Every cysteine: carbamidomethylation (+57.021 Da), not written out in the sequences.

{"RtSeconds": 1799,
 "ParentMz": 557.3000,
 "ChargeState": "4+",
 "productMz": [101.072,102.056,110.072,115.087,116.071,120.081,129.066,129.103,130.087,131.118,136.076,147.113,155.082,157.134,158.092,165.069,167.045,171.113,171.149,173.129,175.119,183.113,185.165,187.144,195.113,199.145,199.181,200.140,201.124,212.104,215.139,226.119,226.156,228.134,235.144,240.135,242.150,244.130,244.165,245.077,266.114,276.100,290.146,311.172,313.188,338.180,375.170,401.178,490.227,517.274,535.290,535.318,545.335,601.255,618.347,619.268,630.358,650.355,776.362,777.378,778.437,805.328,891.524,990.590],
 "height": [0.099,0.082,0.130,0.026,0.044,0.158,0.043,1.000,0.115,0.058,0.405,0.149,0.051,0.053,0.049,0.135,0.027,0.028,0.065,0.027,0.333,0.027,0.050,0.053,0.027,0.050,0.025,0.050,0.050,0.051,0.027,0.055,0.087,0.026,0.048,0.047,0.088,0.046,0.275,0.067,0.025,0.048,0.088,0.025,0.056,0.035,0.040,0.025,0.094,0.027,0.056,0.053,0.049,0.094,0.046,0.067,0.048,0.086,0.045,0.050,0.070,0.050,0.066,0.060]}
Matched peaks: imm Q at 101.072, imm E at 102.056, y1-H2O at 129.103, y1-NH3 at 130.087, imm Y at 136.076, y1 at 147.113, b2-CH4SO at 212.104, y2-H2O at 226.156, y2 at 244.165, b2 at 276.100, b3-CH4SO at 311.172, b3 at 375.170, y4 at 535.318, y9 2+ at 545.335, y5 at 650.355, y6 at 778.437, y7 at 891.524, y8 at 990.590
Possible identities:
1. M[Oxidation]QVYKDEQVVVIKDKYPK [99%]
PTMs: oxidation on M1
Molecular formula: C101H164N24O30S
Error: -2.6 ppm
Explained intensity: 50%
Bonds covered: 10 of 17
Protein match: Aprataxin (APTX, Q7Z2E3)
Protein positions: 194-211
Organism: Homo sapiens
Precursor neutral mass: 2225.171 Da
Stretches of unproven order: M1-Q2, Y4-V9, K15-Y16

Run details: Species of origin: Homo sapiens. Sample details: material: primary fibroblasts; treatment: untreated control; extract: nuclear protein fraction; method: LC-MS/MS Q Exactive, data-dependent, label-free. Protein digestion was performed with trypsin. The peptide ions were fragmented by HCD.